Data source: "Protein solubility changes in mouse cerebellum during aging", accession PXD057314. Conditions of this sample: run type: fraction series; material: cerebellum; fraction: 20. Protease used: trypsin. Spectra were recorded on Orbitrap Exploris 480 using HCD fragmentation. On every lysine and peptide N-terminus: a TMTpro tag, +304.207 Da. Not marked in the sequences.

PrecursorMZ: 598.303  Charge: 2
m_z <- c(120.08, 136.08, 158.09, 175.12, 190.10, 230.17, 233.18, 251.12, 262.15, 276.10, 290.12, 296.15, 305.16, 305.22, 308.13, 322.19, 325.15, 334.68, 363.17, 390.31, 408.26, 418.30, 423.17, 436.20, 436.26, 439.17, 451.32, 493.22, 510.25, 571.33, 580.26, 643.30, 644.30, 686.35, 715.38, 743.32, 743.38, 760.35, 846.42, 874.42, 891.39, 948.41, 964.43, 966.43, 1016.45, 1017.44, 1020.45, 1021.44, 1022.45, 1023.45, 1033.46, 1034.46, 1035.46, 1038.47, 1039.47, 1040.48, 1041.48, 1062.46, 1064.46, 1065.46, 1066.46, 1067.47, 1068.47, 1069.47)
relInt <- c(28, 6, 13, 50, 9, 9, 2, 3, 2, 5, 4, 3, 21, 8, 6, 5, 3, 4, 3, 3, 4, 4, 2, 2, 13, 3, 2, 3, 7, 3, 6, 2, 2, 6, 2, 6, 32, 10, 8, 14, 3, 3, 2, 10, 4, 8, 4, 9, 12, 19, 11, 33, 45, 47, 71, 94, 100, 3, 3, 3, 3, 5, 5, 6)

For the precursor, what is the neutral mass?
By the relation M = (m/z − 1.00728) × 2, M is 1194.591 Da.

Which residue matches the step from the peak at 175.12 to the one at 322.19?
Subtraction gives 147.07, which matches the residue mass of phenylalanine (F) (147.07).

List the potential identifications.
MYSGMFR - almost certain

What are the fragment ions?
imm. F = 120.08, imm. Y = 136.08, y1-NH3 = 158.09, y1 = 175.12, int SGM = 276.10, int YSG-H2O = 290.12, y2-NH3 = 305.16, cleaved tag = 305.22, int YSG = 308.13, y2 = 322.19, a1 = 408.26, int SGMF = 423.17, y3-NH3 = 436.20, b1 = 436.26, int YSGM = 439.17, y4-NH3 = 493.22, y4 = 510.25, a2 = 571.33, y5-NH3 = 580.26, b3 = 686.35, a4 = 715.38, y6-NH3 = 743.32, b4 = 743.38, y6 = 760.35, a5 = 846.42, b5 = 874.42

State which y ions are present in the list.
y1, y2, y4 and y6.

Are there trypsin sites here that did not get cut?
Missed sites: 0.